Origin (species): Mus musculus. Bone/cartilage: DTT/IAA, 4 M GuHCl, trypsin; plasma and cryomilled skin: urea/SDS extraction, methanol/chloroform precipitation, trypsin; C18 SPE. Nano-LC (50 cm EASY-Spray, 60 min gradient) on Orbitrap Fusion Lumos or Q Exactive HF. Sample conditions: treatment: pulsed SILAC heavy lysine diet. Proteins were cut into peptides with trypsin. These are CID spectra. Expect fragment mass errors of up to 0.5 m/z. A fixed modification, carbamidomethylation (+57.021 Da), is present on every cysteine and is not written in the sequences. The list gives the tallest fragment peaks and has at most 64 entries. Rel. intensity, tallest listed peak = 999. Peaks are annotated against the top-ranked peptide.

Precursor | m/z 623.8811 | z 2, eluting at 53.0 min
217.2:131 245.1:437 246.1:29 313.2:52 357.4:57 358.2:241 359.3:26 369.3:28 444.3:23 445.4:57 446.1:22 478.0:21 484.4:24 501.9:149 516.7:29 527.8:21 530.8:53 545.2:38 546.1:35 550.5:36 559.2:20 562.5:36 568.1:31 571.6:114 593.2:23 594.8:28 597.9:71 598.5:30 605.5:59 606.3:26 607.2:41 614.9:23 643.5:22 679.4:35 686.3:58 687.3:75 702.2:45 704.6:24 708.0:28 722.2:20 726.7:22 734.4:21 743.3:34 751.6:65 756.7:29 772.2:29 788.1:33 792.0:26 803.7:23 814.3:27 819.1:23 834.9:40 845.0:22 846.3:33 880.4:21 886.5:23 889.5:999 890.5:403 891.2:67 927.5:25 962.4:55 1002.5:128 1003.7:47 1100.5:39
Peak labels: 889.5 (y8); 245.1 (b2); 358.2 (b3); 501.9 (y9++); 217.2 (a2); 1002.5 (y9); 1003.7 (y9 iso1); 545.2 (y5); 679.4 (y6); 359.3 (b3 iso1); 444.3 (y4)
Peptide: IMIPLK[Label:13C(6)]TSPLQ
Confidence: 0.99
Bonds covered: 5 of 10 | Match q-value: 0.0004 | Stretches of unproven order: I1-M2, P4-L5, S8-Q11